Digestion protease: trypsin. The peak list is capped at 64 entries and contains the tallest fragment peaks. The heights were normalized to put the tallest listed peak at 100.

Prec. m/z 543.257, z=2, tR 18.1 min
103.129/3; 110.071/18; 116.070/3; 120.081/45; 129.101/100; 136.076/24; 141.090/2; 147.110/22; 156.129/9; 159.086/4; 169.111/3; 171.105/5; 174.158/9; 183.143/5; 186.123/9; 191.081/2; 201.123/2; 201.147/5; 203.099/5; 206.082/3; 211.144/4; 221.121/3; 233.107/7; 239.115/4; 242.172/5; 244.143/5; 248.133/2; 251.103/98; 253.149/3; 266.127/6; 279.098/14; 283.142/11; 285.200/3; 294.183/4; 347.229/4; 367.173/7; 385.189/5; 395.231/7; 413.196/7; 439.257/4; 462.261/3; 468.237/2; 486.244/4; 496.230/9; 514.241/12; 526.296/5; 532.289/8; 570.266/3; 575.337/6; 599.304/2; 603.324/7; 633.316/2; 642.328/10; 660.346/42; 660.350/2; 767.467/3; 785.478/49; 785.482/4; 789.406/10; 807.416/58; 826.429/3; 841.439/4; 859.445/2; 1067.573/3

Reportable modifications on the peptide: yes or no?
No, nothing to report.

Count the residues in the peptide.
It has 9 residues.

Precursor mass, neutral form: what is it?
The neutral mass is 1084.499 Da, from (m/z − 1.00728) × 2.

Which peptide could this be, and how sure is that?
DYFGAHTFK
Chance of being right: 99%
Next best: none found

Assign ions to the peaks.
| m/z | ion |
|---|---|
| 129.101 | y1-H2O |
| 251.103 | a2 |
| 807.416 | y7 |
| 120.081 | imm(F) |
| 660.346 | y6 |
| 136.076 | imm(Y) |
| 147.110 | y1 |
| 110.071 | imm(H) |
| 279.098 | b2 |
| 789.406 | y7-H2O |
| 642.328 | y6-H2O |
| 532.289 | y4 |
| 367.173 | int(GAHT) |
| 395.231 | y3 |
| 603.324 | y5 |
| 413.196 | int(FGAH) |
| 266.127 | int(GAH) |
| 239.115 | int(HT) |
| 294.183 | y2 |

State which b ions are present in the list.
b2.

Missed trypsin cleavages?
Missed sites: 0.

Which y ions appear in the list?
y1, y2, y3, y4, y5, y6 and y7.